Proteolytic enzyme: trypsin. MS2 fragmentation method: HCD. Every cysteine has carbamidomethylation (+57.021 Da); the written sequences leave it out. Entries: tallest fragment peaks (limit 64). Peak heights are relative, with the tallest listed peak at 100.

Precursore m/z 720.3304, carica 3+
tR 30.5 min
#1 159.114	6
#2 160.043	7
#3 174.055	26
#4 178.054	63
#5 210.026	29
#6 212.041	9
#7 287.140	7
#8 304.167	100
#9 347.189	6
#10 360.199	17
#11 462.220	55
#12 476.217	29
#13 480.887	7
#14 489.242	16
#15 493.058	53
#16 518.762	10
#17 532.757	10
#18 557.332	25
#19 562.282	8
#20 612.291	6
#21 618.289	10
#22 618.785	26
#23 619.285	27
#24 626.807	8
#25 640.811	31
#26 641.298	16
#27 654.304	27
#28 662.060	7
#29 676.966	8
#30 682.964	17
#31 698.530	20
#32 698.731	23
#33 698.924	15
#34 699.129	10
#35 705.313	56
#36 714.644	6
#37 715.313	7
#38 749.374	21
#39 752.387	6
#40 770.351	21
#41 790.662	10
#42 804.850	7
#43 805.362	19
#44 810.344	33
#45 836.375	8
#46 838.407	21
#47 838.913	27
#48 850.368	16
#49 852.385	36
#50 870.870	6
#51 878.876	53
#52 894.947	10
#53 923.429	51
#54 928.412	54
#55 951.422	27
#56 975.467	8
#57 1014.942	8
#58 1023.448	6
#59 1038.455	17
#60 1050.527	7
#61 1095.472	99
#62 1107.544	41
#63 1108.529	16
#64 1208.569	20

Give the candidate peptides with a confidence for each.
1) IW[+3.9949]VHNCHIGDAFSEEANR, 90%

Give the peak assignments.
304.167 (b2); 360.199 (y3); 462.220 (y8^2); 476.217 (b7^2); 489.242 (y4); 532.757 (b8^2); 618.289 (y5); 618.785 (b10^2); 619.285 (b10^2 iso1); 654.304 (b11^2); 705.313 (y6); 714.644 (precursor-NH3^3); 810.344 (y14^2); 852.385 (y7); 878.876 (y15^2); 923.429 (y8); 928.412 (y16^2); 951.422 (b7); 1014.942 (y17-NH3^2); 1023.448 (y17^2); 1038.455 (y9); 1095.472 (y10); 1208.569 (y11)

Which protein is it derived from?
Lysyl oxidase homolog 3 (LOXL3, P58215), residues 722 to 739.

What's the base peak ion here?
mz=304.167; ion=b2; description=the first 2 residues (IW), charge 1+

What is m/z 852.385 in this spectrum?
m/z 852.385 represents y7, namely the last 7 residues (FSEEANR), charge 1+.

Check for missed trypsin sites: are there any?
Zero missed sites.